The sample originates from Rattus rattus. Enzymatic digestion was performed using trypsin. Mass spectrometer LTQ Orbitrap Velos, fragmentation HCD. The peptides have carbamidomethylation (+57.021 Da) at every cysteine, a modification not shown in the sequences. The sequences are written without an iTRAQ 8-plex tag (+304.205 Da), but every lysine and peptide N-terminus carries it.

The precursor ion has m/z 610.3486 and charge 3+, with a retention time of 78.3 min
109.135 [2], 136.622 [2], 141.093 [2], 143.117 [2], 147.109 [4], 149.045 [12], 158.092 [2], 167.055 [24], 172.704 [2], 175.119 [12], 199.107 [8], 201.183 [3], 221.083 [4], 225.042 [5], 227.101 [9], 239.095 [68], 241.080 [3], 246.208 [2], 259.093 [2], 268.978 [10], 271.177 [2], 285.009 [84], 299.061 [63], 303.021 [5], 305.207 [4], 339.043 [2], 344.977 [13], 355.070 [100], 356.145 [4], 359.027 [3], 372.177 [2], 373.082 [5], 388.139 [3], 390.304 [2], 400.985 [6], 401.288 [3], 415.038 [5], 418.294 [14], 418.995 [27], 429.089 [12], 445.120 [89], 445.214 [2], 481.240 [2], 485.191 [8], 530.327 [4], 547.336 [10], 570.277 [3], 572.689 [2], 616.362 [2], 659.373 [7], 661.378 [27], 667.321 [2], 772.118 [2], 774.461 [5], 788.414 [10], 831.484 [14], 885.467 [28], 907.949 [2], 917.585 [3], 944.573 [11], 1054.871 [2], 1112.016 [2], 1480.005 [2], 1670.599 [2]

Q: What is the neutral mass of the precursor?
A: The calculation (m/z − 1.00728) × 3 returns 1828.024 Da.

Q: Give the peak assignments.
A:
  158.09 y1-NH3
  175.12 y1
  271.18 y2-NH3
  305.21 cleaved tag
  390.30 a1
  401.29 y3
  418.29 b1
  530.33 y4
  547.34 b2
  659.37 y5
  661.38 b3
  774.46 b4
  788.41 y6
  831.48 b5
  885.47 y7
  944.57 b6

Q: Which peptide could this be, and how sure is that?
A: LENLGIPEEELLR 0.99